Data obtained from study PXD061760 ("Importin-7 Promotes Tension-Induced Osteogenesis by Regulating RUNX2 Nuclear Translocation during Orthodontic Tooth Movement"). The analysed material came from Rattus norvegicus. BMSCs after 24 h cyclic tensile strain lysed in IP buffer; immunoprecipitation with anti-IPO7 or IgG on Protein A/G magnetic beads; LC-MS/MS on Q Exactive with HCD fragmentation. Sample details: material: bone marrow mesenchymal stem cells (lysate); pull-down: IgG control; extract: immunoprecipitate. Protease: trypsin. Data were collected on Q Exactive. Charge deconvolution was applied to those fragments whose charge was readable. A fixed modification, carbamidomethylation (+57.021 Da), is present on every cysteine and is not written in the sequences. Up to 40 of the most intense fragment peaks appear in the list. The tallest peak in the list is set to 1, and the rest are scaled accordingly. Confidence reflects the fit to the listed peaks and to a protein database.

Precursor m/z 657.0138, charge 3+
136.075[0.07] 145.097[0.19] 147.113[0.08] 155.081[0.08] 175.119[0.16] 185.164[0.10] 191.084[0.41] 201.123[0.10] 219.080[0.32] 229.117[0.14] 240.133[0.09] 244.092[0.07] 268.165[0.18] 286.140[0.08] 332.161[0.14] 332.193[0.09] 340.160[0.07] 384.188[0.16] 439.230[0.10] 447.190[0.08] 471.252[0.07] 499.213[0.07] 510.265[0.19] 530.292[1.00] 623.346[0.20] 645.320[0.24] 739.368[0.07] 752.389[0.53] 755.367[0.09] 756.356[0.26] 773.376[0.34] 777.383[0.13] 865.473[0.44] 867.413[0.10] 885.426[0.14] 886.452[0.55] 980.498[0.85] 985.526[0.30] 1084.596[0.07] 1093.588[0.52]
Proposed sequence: TAGAGIGEVEVVIQDPTGQK
How sure: 90%
Chemical formula: C84H141N23O31 | Monoisotopic mass: 1968.0164 Da | Error: +1.6 ppm | Share of listed intensity explained: 50% | Bonds covered: 9 of 19 | Protein match: Filamin A (Flna, A0A8I5ZV49) | Taxon: Rattus norvegicus | Neutral mass: 1968.020 Da | Specificity: one end was not made by the enzyme | Residues the ladder does not order: T1-I6, G7-E10, P16-T17, G18-Q19
Explained peaks:
145.097 → a2
147.113 → y1
155.081 → b2-H2O
201.123 → int(EV-CO)
229.117 → int(EV)
244.092 → int(QD)
286.140 → int(GEV)
332.193 → y3
340.160 → b5-H2O
384.188 → int(PTGQ)
471.252 → b6
510.265 → b7-H2O
530.292 → y5
645.320 → y6
755.367 → y7-H2O
756.356 → y7-NH3
773.376 → y7
867.413 → b10-H2O
885.426 → b10
886.452 → y8
985.526 → y9
1084.596 → y10